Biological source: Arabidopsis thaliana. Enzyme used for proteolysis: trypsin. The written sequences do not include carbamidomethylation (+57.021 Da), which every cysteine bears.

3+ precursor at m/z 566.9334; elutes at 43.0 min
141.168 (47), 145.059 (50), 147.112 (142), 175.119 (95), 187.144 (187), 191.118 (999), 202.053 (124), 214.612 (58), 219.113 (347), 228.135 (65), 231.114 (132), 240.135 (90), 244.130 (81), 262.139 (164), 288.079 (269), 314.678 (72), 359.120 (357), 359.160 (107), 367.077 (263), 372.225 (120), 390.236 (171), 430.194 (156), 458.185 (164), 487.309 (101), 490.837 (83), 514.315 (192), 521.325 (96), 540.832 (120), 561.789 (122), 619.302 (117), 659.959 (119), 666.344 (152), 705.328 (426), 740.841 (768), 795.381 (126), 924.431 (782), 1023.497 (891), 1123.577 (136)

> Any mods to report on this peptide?
No, none.

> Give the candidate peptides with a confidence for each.
1) AFAGDDVVEEFEKDK (99%)

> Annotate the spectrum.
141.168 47 unassigned
145.059 50 unassigned
147.112 142 y1
175.119 95 unassigned
187.144 187 unassigned
191.118 999 a2
202.053 124 unassigned
214.612 58 unassigned
219.113 347 b2
228.135 65 unassigned
231.114 132 unassigned
240.135 90 unassigned
244.130 81 y2-H2O
262.139 164 y2
288.079 269 unassigned
314.678 72 unassigned
359.120 357 int. AGDD
359.160 107 unassigned
367.077 263 unassigned
372.225 120 y3-H2O
390.236 171 y3
430.194 156 unassigned
458.185 164 unassigned
487.309 101 unassigned
490.837 83 unassigned
514.315 192 unassigned
521.325 96 unassigned
540.832 120 unassigned
561.789 122 y9^2
619.302 117 y10^2
659.959 119 unassigned
666.344 152 y5
705.328 426 y12^2
740.841 768 y13^2
795.381 126 y6
924.431 782 y7
1023.497 891 y8
1123.577 136 unassigned

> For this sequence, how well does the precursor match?
Referenced to the computed m/z of 566.9334, the error is 0.0 ppm.

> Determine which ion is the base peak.
The peak at m/z 191.118 is a2: the first 2 residues (AF), charge 1+, minus CO.

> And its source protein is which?
Poly [ADP-ribose] polymerase (AT9943_LOCUS14638, A0A7G2EWU6), residues 1351 to 1365; number of other genes with the same peptide: 6.

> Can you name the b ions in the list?
b2.